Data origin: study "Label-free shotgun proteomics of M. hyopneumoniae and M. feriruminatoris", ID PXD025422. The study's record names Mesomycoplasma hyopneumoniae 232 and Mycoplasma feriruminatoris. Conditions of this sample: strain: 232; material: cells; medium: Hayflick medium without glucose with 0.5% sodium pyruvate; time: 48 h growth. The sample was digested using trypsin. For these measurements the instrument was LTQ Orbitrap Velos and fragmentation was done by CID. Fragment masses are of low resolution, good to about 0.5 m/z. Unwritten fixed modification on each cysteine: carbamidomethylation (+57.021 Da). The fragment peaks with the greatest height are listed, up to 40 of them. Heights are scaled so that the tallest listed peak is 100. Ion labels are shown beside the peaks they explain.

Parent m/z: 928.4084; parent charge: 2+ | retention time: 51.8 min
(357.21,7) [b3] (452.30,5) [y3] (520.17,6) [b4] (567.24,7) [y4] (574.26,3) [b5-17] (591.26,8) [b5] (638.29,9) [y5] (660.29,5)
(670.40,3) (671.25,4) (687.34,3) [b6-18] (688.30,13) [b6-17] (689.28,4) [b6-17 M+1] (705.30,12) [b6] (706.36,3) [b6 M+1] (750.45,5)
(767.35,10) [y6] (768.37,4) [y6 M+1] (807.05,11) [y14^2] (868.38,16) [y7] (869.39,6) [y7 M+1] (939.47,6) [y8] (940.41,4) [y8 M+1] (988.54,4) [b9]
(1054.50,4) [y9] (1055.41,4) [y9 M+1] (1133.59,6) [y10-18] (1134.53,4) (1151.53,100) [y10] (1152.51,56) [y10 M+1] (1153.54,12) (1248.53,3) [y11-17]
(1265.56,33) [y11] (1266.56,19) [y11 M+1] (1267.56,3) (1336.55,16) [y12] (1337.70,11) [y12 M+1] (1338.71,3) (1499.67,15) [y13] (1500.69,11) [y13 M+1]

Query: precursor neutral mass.
Mass (neutral) 1854.802 Da, computed as (m/z − 1.00728) × 2.

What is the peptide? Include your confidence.
DQIYANPDATEADYNR
P(correct): 0.99